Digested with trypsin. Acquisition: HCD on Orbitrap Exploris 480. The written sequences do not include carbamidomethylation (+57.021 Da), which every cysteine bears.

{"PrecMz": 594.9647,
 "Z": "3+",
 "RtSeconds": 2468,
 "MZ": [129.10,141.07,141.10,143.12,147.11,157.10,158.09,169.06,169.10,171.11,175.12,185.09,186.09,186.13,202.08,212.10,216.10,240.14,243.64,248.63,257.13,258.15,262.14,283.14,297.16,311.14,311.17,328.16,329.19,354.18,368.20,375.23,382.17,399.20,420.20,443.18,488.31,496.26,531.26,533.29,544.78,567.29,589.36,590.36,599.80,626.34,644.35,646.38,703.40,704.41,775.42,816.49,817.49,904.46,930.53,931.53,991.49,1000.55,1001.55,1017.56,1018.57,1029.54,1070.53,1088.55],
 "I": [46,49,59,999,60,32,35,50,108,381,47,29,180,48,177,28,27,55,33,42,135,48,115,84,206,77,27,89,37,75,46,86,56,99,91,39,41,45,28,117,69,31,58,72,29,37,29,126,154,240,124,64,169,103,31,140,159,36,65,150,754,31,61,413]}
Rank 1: ANAAAPAQPSEELINMR, probability 0.99
Modifications: none; Calculated monoisotopic mass: 1781.8730 Da; Precursor mass error: -0.4 ppm; Bond coverage: 14 of 16; Observed mass: 1781.872 Da
Fragment ions:
* 158.09 = a2
* 169.06 = b2-NH3
* 175.12 = y1
* 186.09 = b2
* 240.14 = internal AAP
* 257.13 = b3
* 297.16 = internal PAQ
* 311.14 = b4-NH3
* 311.17 = internal AAAP
* 328.16 = b4
* 368.20 = internal APAQ
* 382.17 = b5-NH3
* 399.20 = b5
* 420.20 = y3
* 443.18 = internal PSEE
* 496.26 = b6
* 533.29 = y4
* 544.78 = y9^2
* 567.29 = b7
* 599.80 = y10-H2O^2
* 646.38 = y5
* 775.42 = y6
* 904.46 = y7
* 991.49 = y8
* 1070.53 = y9-H2O
* 1088.55 = y9